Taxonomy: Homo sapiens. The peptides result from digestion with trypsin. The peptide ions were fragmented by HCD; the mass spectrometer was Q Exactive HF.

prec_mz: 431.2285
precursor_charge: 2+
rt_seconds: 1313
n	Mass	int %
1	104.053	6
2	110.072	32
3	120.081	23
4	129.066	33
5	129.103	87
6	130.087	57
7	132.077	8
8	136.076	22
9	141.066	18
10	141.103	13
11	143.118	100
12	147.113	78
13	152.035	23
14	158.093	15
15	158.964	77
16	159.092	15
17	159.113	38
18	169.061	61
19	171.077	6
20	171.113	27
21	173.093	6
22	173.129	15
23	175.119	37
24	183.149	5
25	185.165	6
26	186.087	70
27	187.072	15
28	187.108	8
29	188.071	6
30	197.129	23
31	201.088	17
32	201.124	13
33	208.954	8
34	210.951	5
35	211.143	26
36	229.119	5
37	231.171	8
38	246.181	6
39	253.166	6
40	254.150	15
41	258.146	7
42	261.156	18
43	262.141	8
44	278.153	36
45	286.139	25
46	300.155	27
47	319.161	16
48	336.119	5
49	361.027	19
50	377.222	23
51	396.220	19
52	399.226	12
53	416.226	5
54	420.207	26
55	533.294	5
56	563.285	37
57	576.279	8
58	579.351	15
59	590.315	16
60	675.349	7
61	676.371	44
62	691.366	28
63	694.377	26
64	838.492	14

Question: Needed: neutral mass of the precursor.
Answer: It is 860.442 Da, since (m/z − 1.00728) × 2 gives that value.

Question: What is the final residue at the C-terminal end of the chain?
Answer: It is lysine (K).

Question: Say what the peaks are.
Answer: y(1) +K at 147.11, y(2) +M at 278.15, y(3) +V at 377.22, y(5) +GE at 563.29, y(6) +L at 676.37, b(2) +GQ at 186.09, y(1)-H2O at 129.10, y(1)-NH3 at 130.09, b(2)-NH3 at 169.06, a(2) at 158.09, int(GEV) at 286.14, int(LGE) at 300.16, int(LGEV) at 399.23, imm M at 104.05

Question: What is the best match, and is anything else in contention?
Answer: GQLGEVMK - near certain, 99%